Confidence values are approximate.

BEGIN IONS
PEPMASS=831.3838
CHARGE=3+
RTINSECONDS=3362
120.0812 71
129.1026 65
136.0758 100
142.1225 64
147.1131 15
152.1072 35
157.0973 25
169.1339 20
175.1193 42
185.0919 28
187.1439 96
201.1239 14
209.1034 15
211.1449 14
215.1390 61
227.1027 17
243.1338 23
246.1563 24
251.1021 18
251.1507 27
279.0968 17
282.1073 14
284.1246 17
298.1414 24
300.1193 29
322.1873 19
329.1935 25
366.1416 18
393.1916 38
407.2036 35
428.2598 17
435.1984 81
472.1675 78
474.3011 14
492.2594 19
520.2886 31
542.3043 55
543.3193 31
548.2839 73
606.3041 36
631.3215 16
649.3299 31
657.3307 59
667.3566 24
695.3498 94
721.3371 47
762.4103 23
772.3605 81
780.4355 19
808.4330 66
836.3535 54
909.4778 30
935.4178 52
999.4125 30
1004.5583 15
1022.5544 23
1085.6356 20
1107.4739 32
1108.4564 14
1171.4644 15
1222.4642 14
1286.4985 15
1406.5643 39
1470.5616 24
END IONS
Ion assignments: 175.1193 y1 +R, 246.1563 y2 +A, 393.1916 y3 +M[Oxidation], 492.2594 y4 +V, 606.3041 y5 +N, 721.3371 y6 +D, 836.3535 y7 +D, 999.4125 y8 +Y, 1171.4644 y10 +GD, 1286.4985 y11 +D, 1470.5616 y13 +PS, 215.1390 b2 +LT, 649.3299 b6, 762.4103 b7 +I, 909.4778 b8 +F, 1022.5544 b9 +L, 329.1935 y3-CH4SO, 428.2598 y4-CH4SO, 542.3043 y5-CH4SO, 657.3307 y6-CH4SO, 772.3605 y7-CH4SO, 935.4178 y8-CH4SO, 1107.4739 y10-CH4SO, 631.3215 b6-H2O, 1004.5583 b9-H2O, 187.1439 a2, 282.1073 internal PSD-H2O, 298.1414 internal PEA, 300.1193 internal PSD, 322.1873 internal AHI, 435.1984 internal PEAH, 472.1675 internal PSDGD, 548.2839 internal PEAHI, 695.3498 internal PEAHIF, 120.0812 Imm-F, 136.0758 Imm-Y
Suggested sequence: LTPEAHIFLPSDGDYDDNVM[Oxidation]AR
Match confidence: secure
Molecular formula: C108H162N28O38S
Calculated mass: 2491.1326 Da
Intensity explained: 68%
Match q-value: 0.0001
Residues whose order the peaks leave open: L1-T2, P3-H6, P10-S11, G13-D14

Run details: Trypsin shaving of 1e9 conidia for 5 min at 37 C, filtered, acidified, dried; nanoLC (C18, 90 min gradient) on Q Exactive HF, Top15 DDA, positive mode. Protease for the digest: trypsin. The spectra were recorded on Q Exactive HF.